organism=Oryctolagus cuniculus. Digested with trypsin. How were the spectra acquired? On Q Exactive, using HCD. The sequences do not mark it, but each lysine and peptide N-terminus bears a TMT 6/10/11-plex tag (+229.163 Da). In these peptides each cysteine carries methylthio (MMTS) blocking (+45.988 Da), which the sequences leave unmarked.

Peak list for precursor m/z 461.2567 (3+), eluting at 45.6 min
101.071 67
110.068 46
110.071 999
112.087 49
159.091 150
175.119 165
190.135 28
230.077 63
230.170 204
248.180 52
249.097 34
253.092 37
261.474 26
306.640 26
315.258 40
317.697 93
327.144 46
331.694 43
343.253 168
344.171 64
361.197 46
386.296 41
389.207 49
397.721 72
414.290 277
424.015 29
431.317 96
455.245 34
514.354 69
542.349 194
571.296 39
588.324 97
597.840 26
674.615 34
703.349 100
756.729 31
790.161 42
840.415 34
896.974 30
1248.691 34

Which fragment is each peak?
175.12 y1 +R, 361.20 y2 +W, 588.32 y4 +NL, 703.35 y5 +D, 840.42 y6 +H, 343.25 b1 +L, 414.29 b2 +A, 542.35 b3 +Q, 397.72 b5²⁺ +HD, 344.17 y2-NH3, 571.30 y4-NH3, 331.69 b4-NH3²⁺, 389.21 b5-NH3²⁺, 315.26 a1, 386.30 a2, 514.35 a3, 230.08 internal DN, 253.09 internal HD, 101.07 imm. Q, 110.07 imm. H, 112.09 imm. R-NH3, 159.09 imm. W, 230.17 cleaved tag

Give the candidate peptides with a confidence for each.
LAQHDNLWR, 99%

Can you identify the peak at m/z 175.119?
The peak at m/z 175.119 is the ion y1, which here means the last residue (R), charge 1+.

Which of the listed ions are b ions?
b1, b2, b3 and b5.

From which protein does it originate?
Mitochondrial dynamics protein MID51 (MIEF1, A0A5F9CLY4), residues 330 to 338; the same sequence is also encoded elsewhere (other genes: 1).